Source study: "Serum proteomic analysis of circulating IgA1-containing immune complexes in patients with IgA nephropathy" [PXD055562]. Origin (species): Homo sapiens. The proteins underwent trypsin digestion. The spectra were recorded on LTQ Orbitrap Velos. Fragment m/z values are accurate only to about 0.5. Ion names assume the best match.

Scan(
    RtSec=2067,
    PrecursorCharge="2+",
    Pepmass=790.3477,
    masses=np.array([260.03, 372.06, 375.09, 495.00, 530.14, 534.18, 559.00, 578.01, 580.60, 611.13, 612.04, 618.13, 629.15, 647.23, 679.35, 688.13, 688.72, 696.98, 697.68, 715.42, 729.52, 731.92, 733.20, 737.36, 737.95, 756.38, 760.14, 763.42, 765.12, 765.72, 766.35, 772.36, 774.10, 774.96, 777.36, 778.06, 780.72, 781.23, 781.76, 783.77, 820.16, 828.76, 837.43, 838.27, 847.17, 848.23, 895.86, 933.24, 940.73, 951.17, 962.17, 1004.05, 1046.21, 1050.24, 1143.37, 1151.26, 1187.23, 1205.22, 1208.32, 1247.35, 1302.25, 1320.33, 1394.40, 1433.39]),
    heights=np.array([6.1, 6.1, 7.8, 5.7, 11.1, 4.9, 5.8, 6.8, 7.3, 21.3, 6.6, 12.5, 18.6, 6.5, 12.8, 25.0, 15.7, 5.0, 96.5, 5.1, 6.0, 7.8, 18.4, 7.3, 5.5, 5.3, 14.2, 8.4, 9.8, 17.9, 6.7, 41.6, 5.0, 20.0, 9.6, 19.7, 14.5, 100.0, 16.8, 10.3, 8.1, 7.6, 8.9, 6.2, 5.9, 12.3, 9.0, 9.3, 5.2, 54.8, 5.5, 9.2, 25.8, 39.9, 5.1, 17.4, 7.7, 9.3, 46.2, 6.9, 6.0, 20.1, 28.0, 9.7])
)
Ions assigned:
y2+ +IK	260.03
y3+ +D	375.09
y5+ +GW	618.13
y6+ +D	733.20
y7+ +D	848.23
y8+ +C	951.17
y9+ +V	1050.24
y10+ +T	1151.26
y11+ +G	1208.32
y12+ +W	1394.40
y12++	697.68
b3+ +GQW	372.06
b5+ +GT	530.14
b6+ +V	629.15
b8+ +CD	847.17
b9+ +D	962.17
b11+ +GW	1205.22
b12+ +D	1320.33
b13+ +I	1433.39
y8-H2O+	933.24
y12-H2O++	688.72
b6-H2O+	611.13
b11-H2O+	1187.23
b12-H2O+	1302.25
parent-H2O++	781.23
Peptide candidates:
1. GQWGTVCDDGWDIK (confidence 0.99)
PTMs: none; Elemental formula: C69H98N18O23S; Precursor error: +2.2 ppm; Share of listed intensity explained: 59%; Cleavages seen: 11 of 13; From protein: CD5 antigen-like (CD5L, O43866); Protein positions: 43-56; Observed mass: 1578.681 Da